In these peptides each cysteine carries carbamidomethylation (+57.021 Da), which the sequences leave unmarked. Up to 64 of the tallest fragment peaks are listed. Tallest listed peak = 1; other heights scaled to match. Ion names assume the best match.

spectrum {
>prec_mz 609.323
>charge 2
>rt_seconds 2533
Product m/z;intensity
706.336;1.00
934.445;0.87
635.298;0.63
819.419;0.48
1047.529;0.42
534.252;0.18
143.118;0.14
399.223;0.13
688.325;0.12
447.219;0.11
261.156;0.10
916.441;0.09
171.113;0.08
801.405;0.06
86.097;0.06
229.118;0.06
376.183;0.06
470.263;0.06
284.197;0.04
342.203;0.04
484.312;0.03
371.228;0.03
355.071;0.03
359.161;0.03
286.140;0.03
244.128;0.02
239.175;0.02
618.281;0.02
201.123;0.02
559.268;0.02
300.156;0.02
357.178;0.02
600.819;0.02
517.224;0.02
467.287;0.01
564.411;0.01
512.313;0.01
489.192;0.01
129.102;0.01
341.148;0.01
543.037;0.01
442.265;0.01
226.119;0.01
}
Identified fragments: 261.156 [y2], 376.183 [y3], 447.219 [y4], 534.252 [y5], 635.298 [y6], 706.336 [y7], 819.419 [y8], 934.445 [y9], 1047.529 [y10], 171.113 [b2], 284.197 [b3], 399.223 [b4], 129.102 [y1-H2O], 244.128 [y2-NH3], 517.224 [y5-NH3], 688.325 [y7-H2O], 801.405 [y8-H2O], 916.441 [y9-H2O], 143.118 [a2], 371.228 [a4], 201.123 [int(LD-CO)], 229.118 [int(LD)], 300.156 [int(DLA)], 342.203 [int(ILD)], 86.097 [immonium L/I]
Top candidate: GILDLATSADNK, probability 99%
Modified residues: none
Formula: C51H88N14O20
Matched intensity: 93%
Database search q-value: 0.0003
Measured neutral mass: 1216.631 Da

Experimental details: The peptides result from digestion with trypsin. The spectra were recorded on Q Exactive.